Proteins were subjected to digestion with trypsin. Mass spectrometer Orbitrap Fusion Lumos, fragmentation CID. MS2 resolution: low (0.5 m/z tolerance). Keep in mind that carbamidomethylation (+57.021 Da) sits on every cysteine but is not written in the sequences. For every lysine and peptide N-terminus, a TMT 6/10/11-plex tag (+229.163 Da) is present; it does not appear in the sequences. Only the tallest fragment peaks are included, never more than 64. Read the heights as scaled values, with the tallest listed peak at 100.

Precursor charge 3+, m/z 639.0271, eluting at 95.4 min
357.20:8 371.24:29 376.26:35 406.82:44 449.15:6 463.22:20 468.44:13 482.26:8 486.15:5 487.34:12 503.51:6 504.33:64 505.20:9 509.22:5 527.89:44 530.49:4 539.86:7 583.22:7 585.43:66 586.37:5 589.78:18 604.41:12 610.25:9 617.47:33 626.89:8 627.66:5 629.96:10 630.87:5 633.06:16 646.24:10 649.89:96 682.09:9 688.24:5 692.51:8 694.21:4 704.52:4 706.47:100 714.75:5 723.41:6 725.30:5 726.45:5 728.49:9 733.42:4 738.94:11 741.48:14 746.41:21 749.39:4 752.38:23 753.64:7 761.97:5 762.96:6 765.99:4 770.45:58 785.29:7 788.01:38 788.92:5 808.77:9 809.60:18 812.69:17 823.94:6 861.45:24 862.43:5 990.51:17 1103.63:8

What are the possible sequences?
QVFHALEDELQK
Posterior probability: 99%
Runners-up: none found

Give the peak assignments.
376.26 y(1), 504.33 y(2), 617.47 y(3), 746.41 y(4), 861.45 y(5), 990.51 y(6), 1103.63 y(7), 604.41 b(3), 741.48 b(4), 371.24 b(4)++, 406.82 b(5)++, 463.22 b(6)++, 527.89 b(7)++, 585.43 b(8)++, 649.89 b(9)++, 706.47 b(10)++, 770.45 b(11)++, 728.49 y(4)-H2O, 723.41 b(4)-H2O, 633.06 prec-H2O+++, 505.20 y(2) isotope, 862.43 y(5) isotope

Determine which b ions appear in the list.
b3, b4, b5, b6, b7, b8, b9, b10 and b11.